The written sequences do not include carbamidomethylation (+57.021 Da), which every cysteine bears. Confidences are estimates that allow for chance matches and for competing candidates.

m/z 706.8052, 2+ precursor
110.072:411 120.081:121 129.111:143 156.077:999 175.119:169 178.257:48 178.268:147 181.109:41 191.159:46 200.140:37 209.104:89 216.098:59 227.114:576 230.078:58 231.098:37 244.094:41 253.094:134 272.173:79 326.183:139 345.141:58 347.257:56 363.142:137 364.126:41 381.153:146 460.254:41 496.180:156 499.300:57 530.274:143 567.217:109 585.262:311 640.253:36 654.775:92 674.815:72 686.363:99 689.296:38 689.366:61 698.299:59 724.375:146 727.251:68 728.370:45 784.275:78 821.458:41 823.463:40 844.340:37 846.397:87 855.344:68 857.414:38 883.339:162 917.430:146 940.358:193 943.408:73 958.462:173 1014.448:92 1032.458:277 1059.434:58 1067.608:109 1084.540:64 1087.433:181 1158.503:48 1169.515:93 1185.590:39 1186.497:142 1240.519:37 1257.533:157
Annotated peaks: 156.077 (y1), 227.114 (y2), 326.183 (y3), 530.274 (y5), 686.363 (y7), 846.397 (y8), 917.430 (y9), 1032.458 (y10), 1169.515 (y11), 585.262 (y11++), 244.094 (b2), 381.153 (b3), 496.180 (b4), 567.217 (b5), 727.251 (b6), 364.126 (b6++), 784.275 (b7), 883.339 (b8), 940.358 (b9), 1087.433 (b10), 1186.497 (b11), 1257.533 (b12), 209.104 (y2-H2O), 1014.448 (y10-H2O), 363.142 (b3-H2O), 1240.519 (b12-NH3), 216.098 (a2), 855.344 (a8), 1059.434 (a10), 1158.503 (a11), 698.299 (precursor-NH3++), 253.094 (int. HD), 110.072 (imm. H), 120.081 (imm. F)
Shortlist:
1. NEHDACGVGFVAH (prob. 99%)
Theoretical neutral mass: 1411.5939 Da | Precursor error: +1.4 ppm | Share of listed intensity explained: 73% | Cleavages seen: 11 of 12 | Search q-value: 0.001 | From protein: Glutamate synthase [NADPH] large chain (gltB, Q2K4B4) | Observed mass: 1411.596 Da | Termini: one end was not made by the enzyme | Order not shown by the fragments: N1-E2

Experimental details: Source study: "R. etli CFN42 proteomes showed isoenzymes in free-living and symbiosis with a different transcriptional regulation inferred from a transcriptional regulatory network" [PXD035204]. Taxon: Rhizobium etli CFN 42. Sample details: strain: CFN42; material: free-living cells; setting: free-living culture; time: 6 h growth; medium: minimal medium with ammonium chloride and succinate. The enzyme used for digestion was trypsin. Fragmentation: HCD; instrument: LTQ.